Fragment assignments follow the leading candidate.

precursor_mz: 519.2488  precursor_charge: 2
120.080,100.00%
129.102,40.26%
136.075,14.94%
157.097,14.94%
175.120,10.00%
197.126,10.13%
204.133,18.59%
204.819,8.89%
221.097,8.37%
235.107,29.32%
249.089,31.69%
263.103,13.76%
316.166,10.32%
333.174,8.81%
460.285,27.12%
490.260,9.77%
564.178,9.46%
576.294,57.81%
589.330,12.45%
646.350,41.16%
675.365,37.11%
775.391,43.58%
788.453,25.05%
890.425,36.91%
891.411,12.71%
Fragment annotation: y1 +R 175.120, y4 +ATL 460.285, y5 +E 589.330, y6 +G 646.350, y7 +E 775.391, y8 +D 890.425, b2 +FD 263.103, a2 235.107, imm(F) 120.080
Best hit: FDEGEATLR - 99%
Modifications: none; Chemical formula: C44H68N12O17; Precursor mass error: +0.5 ppm; Share of listed intensity explained: 50%; From protein: Probable glutamine--tRNA ligase (qars-1, O62431); Protein positions: 401-409; Precursor neutral mass: 1036.483 Da

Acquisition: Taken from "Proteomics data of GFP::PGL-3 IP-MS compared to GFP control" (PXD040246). Sample: Caenorhabditis elegans. Recorded for this sample: material: embryos; treatment: heat stress (26 °C); extract: GFP-Trap immunoprecipitation. The proteins had been digested by trypsin. Note that the data were acquired on Orbitrap Exploris 480 with HCD fragmentation.